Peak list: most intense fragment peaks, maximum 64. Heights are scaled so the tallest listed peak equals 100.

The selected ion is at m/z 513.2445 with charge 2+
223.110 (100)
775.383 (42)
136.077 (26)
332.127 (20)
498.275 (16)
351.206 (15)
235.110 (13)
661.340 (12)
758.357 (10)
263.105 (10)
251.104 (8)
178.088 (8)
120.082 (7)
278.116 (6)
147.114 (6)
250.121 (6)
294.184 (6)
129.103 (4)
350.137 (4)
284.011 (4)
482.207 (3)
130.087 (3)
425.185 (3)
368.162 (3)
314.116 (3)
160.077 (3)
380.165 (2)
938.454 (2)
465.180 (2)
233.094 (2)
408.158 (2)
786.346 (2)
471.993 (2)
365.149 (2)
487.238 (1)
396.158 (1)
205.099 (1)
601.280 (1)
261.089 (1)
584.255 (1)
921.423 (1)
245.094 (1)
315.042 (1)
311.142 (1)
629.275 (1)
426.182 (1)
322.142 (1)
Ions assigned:
147.114,y1 +K
294.184,y2 +F
351.206,y3 +G
498.275,y4 +F
661.340,y5 +Y
775.383,y6 +N
938.454,y7 +Y
251.104,b2 +SY
365.149,b3 +N
129.103,y1-H2O
130.087,y1-NH3
758.357,y6-NH3
921.423,y7-NH3
233.094,b2-H2O
223.110,a2
205.099,internal FG
250.121,internal YN-CO
278.116,internal YN
311.142,internal YF
368.162,internal YFG
425.185,internal NYF
482.207,internal NYFG
120.082,immonium F
136.077,immonium Y
Best candidate: SYNYFGFK
How sure: 99%
Modifications: none; Calculated monoisotopic mass: 1024.4654 Da; Mass error: +8.8 ppm; Cleavages seen: 7 of 7; Measured neutral mass: 1024.474 Da

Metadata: The sample originates from Homo sapiens. These are HCD spectra.